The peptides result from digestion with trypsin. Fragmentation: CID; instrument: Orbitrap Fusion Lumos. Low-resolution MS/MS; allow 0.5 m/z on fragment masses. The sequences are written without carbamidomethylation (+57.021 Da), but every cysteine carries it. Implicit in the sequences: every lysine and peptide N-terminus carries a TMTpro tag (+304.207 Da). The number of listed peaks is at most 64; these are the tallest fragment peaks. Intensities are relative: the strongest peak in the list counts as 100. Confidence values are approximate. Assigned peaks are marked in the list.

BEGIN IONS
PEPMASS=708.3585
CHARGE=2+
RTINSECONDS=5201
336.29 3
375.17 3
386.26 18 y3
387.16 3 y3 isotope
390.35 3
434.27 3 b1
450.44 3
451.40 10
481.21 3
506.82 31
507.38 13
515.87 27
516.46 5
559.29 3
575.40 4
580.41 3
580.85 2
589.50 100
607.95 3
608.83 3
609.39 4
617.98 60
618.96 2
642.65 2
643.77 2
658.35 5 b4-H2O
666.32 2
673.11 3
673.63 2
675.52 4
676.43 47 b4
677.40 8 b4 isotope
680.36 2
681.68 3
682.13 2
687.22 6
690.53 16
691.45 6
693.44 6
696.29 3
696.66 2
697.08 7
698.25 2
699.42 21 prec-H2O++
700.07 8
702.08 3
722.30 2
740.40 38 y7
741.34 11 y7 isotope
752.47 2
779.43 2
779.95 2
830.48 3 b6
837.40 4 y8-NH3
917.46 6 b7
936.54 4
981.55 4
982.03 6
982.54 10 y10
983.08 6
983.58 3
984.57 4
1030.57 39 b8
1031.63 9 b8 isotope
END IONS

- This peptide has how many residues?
  Length: 11 residues.

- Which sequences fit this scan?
  EAGNPGSLFGY
Confidence in the match: very strong

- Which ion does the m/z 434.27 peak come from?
  The ion observed at m/z 434.27 is b1. It represents the first residue (E), charge 1+.

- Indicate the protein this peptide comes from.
  Integrin alpha-3 (ITGA3, P26006), residues 44 to 54.